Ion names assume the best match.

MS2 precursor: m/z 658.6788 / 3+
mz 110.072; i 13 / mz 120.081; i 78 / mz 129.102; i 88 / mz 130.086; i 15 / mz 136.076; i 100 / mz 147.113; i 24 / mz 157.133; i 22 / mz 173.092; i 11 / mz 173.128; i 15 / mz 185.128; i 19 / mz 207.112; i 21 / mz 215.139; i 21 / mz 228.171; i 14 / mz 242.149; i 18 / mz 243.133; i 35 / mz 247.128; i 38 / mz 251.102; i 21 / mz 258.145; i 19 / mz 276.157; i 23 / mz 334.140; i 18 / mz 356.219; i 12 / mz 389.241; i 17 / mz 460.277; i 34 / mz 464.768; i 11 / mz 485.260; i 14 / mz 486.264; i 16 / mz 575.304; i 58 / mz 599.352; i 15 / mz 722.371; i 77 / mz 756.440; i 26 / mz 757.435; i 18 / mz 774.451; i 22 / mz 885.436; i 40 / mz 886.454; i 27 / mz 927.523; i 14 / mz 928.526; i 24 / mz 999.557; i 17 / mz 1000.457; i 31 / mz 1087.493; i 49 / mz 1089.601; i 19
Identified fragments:
  147.113 y1 +K
  276.157 y2 +E
  389.241 y3 +L
  460.277 y4 +A
  575.304 y5 +D
  722.371 y6 +F
  885.436 y7 +Y
  1000.457 y8 +D
  1087.493 y9 +S
  228.171 b2 +VK
  774.451 b7
  1089.601 b10 +LSD
  129.102 y1-H2O
  130.086 y1-NH3
  258.145 y2-H2O
  599.352 b5-NH3
  756.440 b7-H2O
  157.133 internal AL-CO
  185.128 internal AL
  215.139 internal TL
  242.149 internal IQ
  243.133 internal LE
  334.140 internal FDA
  120.081 imm(F)
  136.076 imm(Y)
Possible sequences: {"VKIQFGTLSDYFDALEK": "very high"}
Molecular formula: C92H140N20O28
Mass error: -0.0 ppm
Share of listed intensity explained: 76%
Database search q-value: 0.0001
Protein match: Alpha-mannosidase 2 (Man2a1, P27046)

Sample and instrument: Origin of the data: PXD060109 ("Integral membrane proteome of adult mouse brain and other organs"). Origin (species): Mus musculus. The sample: genotype: wild type; material: intestine; extract: integral membrane fraction (carbonate-extracted); time: adult. The peptides come from proteins digested with trypsin.